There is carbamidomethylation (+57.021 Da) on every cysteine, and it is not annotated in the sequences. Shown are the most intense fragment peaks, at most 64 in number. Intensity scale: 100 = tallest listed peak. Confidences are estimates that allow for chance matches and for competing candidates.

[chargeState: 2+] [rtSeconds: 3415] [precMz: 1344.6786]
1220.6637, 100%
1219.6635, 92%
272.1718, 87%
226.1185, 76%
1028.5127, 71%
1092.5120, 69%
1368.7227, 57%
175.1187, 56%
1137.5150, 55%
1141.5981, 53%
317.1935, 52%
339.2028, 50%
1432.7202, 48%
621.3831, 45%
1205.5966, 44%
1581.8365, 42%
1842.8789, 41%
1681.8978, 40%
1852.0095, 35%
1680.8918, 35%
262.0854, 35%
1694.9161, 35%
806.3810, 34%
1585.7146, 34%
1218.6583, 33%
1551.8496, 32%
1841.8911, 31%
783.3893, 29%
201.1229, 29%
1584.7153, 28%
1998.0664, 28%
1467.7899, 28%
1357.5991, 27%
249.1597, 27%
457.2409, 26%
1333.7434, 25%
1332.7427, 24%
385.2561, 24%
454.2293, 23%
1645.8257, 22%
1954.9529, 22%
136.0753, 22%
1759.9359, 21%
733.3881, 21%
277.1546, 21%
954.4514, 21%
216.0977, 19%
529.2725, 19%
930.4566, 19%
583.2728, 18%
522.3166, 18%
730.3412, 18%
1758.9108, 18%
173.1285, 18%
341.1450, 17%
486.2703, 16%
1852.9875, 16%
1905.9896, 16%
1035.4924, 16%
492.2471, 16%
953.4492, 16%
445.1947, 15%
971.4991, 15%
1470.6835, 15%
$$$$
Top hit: SIEDPQLFLNVNILGTQNLM(ox)DAAR (90%)
Modified residues: oxidation on M20; Chemical formula: C116H190N32O39S; Calculated monoisotopic mass: 2687.3589 Da; Precursor mass error: -6.0 ppm; Matched intensity: 42%; Stretches of unproven order: S1-I2, E3-D4, P5-L7, N10-V11, N12-I13, T16-Q17, N18-D21
Peak annotations: 175.1187 (y1 +R), 317.1935 (y3 +AA), 806.3810 (y7), 1035.4924 (y9 +TQ), 1092.5120 (y10 +G), 1205.5966 (y11 +L), 1432.7202 (y13 +NI), 1645.8257 (y15 +NV), 1758.9108 (y16 +L), 1905.9896 (y17 +F), 201.1229 (b2 +SI), 445.1947 (b4 +ED), 783.3893 (b7 +PQL), 930.4566 (b8 +F), 1028.5127 (y10-CH4SO), 1141.5981 (y11-CH4SO), 1368.7227 (y13-CH4SO), 1467.7899 (y14-CH4SO), 1581.8365 (y15-CH4SO), 1694.9161 (y16-CH4SO), 173.1285 (a2), 339.2028 (int. PQL), 341.1450 (int. DPQ), 454.2293 (int. DPQL), 457.2409 (int. TQNL), 486.2703 (int. PQLF)

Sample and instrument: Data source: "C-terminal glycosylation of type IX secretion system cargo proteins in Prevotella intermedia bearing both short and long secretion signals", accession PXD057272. Organism of origin: Prevotella intermedia ATCC 25611 = DSM 20706. Sample details: strain: ATCC 25611; medium: brain-heart infusion and tryptic soy broth with hemin, vitamin K and cysteine; time: 24 h growth. Enzyme: trypsin. Measurements were performed with Orbitrap Fusion Lumos as the instrument.